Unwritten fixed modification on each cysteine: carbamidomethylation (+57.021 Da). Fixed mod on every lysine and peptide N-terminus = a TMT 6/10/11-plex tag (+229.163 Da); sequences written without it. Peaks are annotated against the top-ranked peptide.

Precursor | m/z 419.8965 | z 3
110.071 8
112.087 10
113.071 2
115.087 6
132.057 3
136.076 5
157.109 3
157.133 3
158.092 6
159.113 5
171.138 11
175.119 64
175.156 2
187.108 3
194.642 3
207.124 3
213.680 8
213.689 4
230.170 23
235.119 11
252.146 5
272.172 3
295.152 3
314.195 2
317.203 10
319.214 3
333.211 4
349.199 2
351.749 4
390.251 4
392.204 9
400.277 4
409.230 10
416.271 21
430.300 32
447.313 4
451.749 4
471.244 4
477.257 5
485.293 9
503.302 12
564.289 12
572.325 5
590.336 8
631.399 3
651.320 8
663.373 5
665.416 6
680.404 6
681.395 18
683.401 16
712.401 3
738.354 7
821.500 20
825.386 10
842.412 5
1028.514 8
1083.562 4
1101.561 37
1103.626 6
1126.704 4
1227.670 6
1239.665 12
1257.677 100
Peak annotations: 112.087 is R-17 immonium, 136.076 is Y immonium, 157.109 is y1-18, 158.092 is y1-17, 175.119 is y1, 230.170 is cleaved tag, 314.195 is y2-17, 317.203 is b1, 416.271 is b2, 471.244 is y8^2, 477.257 is y3-17, 485.293 is b3-18, 503.302 is b3, 564.289 is y4-17, 572.325 is b4-18, 590.336 is b4, 651.320 is y5-17, 738.354 is y6-17, 825.386 is y7-17, 842.412 is y7, 1083.562 is b8, 1257.677 is prec
Likeliest peptide: SVSSSSYRR
Confidence: 0.99
Share of listed intensity explained: 52% | Bonds covered: 5 of 8 | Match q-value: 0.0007 | From protein: Vimentin (VIM, P08670) | Residues: 5-13 | Protein's organism: Homo sapiens | Precursor neutral mass: 1256.668 Da

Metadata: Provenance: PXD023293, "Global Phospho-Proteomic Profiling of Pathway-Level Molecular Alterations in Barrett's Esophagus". The sample was prepared from Homo sapiens. Sample conditions: material: esophageal biopsy; multiplexed: Barrett's esophagus, paired adjacent normal and non-Barrett's control biopsies. Peptides were produced with trypsin as the protease. Recorded on Q Exactive HF-X. Processing: isotope clusters collapsed and converted to charge 1; other peaks left as measured.